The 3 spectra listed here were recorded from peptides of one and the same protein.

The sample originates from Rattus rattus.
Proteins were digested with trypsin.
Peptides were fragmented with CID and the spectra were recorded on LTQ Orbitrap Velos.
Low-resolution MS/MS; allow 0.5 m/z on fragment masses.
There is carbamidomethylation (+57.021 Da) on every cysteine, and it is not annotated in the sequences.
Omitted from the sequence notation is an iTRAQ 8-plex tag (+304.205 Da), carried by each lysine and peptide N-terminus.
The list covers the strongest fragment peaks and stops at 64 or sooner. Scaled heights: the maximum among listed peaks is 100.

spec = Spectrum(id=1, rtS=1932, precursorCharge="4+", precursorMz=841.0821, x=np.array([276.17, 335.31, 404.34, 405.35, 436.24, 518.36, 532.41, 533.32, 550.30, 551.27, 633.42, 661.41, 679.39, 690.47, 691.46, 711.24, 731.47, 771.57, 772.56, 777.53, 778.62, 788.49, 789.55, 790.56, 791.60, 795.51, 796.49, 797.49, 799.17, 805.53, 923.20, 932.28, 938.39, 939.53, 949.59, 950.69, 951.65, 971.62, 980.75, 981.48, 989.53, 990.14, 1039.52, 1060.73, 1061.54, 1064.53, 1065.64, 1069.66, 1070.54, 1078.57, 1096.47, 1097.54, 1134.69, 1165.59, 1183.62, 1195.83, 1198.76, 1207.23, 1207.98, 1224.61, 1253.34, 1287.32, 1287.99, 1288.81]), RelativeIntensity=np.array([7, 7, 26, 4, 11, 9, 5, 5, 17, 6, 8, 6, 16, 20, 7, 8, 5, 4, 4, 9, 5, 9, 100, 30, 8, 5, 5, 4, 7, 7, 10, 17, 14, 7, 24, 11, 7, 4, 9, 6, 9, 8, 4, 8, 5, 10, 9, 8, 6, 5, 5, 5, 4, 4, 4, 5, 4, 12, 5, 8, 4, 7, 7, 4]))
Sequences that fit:
#1 VNDGVCDCCDGTDEYNSGTVCENTCR, almost certain
Fragment ions:
y(2): 335.31
b(1): 404.34
b(1) isotope: 405.35
y(3): 436.24
b(2): 518.36
y(4)-NH3: 533.32
y(4): 550.30
y(4) isotope: 551.27
b(3): 633.42
y(5)-H2O: 661.41
y(5): 679.39
b(4): 690.47
b(4) isotope: 691.46
b(5)-H2O: 771.57
b(5)-NH3: 772.56
b(5): 789.55
b(5) isotope: 790.56
y(13)++: 795.51
y(16)++: 932.28
y(7): 938.39
y(7) isotope: 939.53
b(6): 949.59
b(6) isotope: 950.69
y(17)++: 989.53
y(8): 1039.52
b(7): 1064.53
y(18)++: 1069.66
y(9)-H2O: 1078.57
y(9): 1096.47
y(10)-H2O: 1165.59
y(10): 1183.62
y(20)++: 1207.23
b(8): 1224.61

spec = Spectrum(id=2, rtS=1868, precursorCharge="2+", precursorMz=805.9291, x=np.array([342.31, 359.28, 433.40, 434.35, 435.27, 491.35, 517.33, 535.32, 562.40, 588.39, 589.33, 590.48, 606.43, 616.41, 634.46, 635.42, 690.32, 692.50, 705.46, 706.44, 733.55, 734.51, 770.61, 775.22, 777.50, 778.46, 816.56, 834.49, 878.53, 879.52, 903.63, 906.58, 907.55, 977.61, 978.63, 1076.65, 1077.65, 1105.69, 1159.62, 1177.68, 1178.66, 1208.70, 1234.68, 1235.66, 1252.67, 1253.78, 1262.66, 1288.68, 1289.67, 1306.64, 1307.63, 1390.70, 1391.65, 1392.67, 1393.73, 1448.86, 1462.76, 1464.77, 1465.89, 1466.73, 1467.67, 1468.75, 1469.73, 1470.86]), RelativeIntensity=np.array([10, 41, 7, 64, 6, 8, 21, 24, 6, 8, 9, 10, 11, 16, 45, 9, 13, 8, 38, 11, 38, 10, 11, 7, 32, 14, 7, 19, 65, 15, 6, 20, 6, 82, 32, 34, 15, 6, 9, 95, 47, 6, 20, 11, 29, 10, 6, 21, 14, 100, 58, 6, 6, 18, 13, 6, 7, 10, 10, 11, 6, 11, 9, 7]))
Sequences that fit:
#1 ETVVTSTTEPSR, almost certain
Fragment ions:
y(3)-NH3: 342.31
y(3): 359.28
b(1): 434.35
b(1) isotope: 435.27
b(2)-H2O: 517.33
b(2): 535.32
y(5): 589.33
a(3): 606.43
b(3)-H2O: 616.41
b(3): 634.46
b(3) isotope: 635.42
y(6): 690.32
b(4): 733.55
b(4) isotope: 734.51
y(7): 777.50
y(7) isotope: 778.46
b(5)-H2O: 816.56
b(5): 834.49
y(8): 878.53
y(8) isotope: 879.52
b(6)-H2O: 903.63
y(9): 977.61
y(9) isotope: 978.63
y(10): 1076.65
y(10) isotope: 1077.65
b(8)-H2O: 1105.69
y(11)-H2O: 1159.62
y(11): 1177.68
y(11) isotope: 1178.66
b(9)-H2O: 1234.68
b(9)-H2O isotope: 1235.66
b(9): 1252.67
b(9) isotope: 1253.78

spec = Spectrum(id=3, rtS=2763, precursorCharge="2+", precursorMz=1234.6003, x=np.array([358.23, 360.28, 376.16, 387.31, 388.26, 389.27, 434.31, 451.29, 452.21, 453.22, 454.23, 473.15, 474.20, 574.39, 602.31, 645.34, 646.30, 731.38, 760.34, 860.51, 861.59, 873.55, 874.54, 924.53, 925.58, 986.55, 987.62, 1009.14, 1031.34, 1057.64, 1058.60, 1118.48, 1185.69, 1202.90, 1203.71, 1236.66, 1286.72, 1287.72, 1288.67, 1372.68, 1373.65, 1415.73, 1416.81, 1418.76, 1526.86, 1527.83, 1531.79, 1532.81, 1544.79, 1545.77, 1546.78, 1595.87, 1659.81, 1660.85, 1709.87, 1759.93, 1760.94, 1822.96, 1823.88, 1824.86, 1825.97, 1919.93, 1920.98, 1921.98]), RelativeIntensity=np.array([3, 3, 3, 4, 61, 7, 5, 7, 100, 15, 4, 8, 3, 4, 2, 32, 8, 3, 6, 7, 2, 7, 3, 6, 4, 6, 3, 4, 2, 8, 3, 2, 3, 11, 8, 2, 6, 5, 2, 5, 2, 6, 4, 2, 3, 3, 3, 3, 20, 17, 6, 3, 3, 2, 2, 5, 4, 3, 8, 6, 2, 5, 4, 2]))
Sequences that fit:
#1 M(ox)PPYDEETQAIIDAAQEAR, almost certain
Fragment ions:
y(3)-NH3: 358.23
b(1): 452.21
b(1) isotope: 453.22
y(5): 574.39
y(6): 645.34
y(7): 760.34
y(8): 873.55
y(8) isotope: 874.54
b(5): 924.53
b(5) isotope: 925.58
y(9): 986.55
y(9) isotope: 987.62
y(18)++: 1009.14
y(10): 1057.64
y(10) isotope: 1058.60
y(11): 1185.69
y(12): 1286.72
y(12) isotope: 1287.72
y(13): 1415.73
y(13) isotope: 1416.81
y(14)-H2O: 1526.86
y(14): 1544.79
y(14) isotope: 1545.77
b(11): 1595.87
y(15): 1659.81
y(15) isotope: 1660.85
y(16): 1822.96
b(13): 1823.88
b(13) isotope: 1824.86
y(17): 1919.93
y(17) isotope: 1920.98

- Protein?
  Glucosidase 2 subunit beta (Prkcsh, F7EM53, Rattus norvegicus).

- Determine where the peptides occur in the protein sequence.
  VNDGVCDCCDGTDEYNSGTVCENTCR (91-116), MPPYDEETQAIIDAAQEAR (353-371), ETVVTSTTEPSR (485-496).

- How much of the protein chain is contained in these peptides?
  A total of 57 of 525 residues (11%).